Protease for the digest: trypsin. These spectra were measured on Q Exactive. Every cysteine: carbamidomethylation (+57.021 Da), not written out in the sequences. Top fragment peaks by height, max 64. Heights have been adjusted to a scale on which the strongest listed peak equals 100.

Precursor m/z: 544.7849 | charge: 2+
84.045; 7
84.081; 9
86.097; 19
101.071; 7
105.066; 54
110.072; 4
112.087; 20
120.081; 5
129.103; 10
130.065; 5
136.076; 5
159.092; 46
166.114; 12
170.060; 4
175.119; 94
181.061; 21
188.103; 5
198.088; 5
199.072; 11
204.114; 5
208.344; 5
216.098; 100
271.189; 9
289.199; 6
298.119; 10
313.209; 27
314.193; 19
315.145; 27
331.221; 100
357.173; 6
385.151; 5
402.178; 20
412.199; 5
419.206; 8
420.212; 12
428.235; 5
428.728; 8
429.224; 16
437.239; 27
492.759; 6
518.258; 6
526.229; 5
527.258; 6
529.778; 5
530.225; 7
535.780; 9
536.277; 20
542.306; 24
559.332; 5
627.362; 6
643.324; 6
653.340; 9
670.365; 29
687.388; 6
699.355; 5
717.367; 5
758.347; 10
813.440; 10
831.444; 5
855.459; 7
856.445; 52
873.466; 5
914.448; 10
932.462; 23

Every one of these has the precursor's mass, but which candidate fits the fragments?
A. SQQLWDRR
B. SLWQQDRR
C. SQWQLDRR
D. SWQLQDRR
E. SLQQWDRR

Option: C; peptide: SQWQLDRR. b and y ions that find a matching peak: 8 for A, 5 for B, 11 for C, 7 for D and 5 for E.

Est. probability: 99%
Peaks accounted for:
imm(Q-NH3)	84.045
imm(L/I)	86.097
imm(Q)	101.071
imm(R-NH3)	112.087
imm(W)	159.092
y1	175.119
a2	188.103
b2-H2O	198.088
b2-NH3	199.072
b2	216.098
y2-H2O	313.209
y2-NH3	314.193
internal-QW	315.145
y2	331.221
b3-NH3	385.151
b3	402.178
y3-H2O	428.235
y6-NH3^2	428.728
y3-NH3	429.224
y6^2	437.239
y7-NH3^2	492.759
precursor-H2O^2	535.780
y4-NH3	542.306
y4	559.332
b5	643.324
y5-NH3	670.365
y5	687.388
b6	758.347
y6-H2O	855.459
y6-NH3	856.445
y6	873.466
b7	914.448